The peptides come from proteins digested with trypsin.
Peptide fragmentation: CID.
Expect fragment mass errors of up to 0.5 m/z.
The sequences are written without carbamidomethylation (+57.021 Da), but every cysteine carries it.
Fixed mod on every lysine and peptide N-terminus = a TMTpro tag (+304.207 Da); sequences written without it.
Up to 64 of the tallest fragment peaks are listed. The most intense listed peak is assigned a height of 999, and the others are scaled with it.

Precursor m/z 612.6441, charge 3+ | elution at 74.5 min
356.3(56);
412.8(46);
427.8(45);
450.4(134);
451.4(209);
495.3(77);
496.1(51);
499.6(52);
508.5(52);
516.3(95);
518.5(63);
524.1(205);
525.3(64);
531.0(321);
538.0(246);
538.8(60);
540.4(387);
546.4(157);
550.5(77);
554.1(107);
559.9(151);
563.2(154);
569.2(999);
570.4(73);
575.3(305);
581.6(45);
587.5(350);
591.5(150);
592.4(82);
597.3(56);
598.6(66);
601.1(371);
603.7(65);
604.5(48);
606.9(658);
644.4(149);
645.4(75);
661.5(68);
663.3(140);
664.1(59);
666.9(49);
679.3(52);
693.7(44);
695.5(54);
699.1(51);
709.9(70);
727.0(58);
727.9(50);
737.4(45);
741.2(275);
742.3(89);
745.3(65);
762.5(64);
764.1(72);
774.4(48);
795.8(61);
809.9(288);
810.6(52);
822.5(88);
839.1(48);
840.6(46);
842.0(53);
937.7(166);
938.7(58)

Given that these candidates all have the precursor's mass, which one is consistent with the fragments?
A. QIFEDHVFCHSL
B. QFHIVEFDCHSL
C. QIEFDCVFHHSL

Choice A (QIFEDHVFCHSL). The matched b and y ions number 14 for A, 6 for B and 9 for C.

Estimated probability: 0.99
Fragment annotation:
| m/z | ion |
|---|---|
| 356.3 | y3 |
| 450.4 | y7(2+) |
| 516.3 | y4 |
| 518.5 | a2 |
| 538.0 | b6(2+) |
| 540.4 | b10(3+) |
| 546.4 | b2 |
| 569.2 | b11(3+) |
| 587.5 | b7(2+) |
| 606.9 | precursor-18(3+) |
| 663.3 | y5 |
| 741.2 | b9(2+) |
| 809.9 | b10(2+) |
| 822.5 | b4 |
| 937.7 | b5 |
| 938.7 | b5 iso1 |